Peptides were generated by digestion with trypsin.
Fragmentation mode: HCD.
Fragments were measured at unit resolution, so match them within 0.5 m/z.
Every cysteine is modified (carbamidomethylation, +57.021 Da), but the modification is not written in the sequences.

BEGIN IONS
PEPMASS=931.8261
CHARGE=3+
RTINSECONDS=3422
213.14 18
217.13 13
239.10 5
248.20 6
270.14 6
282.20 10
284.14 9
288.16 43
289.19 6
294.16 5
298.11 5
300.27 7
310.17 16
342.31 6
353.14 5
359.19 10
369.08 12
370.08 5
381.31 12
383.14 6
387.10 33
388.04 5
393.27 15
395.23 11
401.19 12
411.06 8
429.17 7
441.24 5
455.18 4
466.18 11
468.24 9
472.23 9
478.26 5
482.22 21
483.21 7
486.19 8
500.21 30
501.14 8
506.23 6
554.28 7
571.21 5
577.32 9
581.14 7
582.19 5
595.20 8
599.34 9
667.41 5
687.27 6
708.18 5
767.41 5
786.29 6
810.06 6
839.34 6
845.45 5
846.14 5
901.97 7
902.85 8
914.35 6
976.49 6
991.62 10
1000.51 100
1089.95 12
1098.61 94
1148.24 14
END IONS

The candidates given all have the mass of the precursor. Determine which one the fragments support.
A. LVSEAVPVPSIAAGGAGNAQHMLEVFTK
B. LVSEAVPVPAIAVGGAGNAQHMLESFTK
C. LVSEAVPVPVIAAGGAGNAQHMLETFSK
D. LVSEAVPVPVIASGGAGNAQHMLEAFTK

Chosen: D (LVSEAVPVPVIASGGAGNAQHMLEAFTK). Compare the matched b and y ions: 8 for A, 8 for B, 11 for C and 17 for D.

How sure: 99%
Peaks accounted for:
- b2, 213.14
- y2, 248.20
- b3-H2O, 282.20
- y5^2, 298.11
- b3, 300.27
- y3, 395.23
- a4, 401.19
- b4, 429.17
- y4, 466.18
- a5, 472.23
- b5-H2O, 482.22
- b5-H2O 13C, 483.21
- b5, 500.21
- b5 13C, 501.14
- y5-H2O, 577.32
- b6, 599.34
- y7, 839.34
- y18^2, 901.97
- y8, 976.49
- b10, 991.62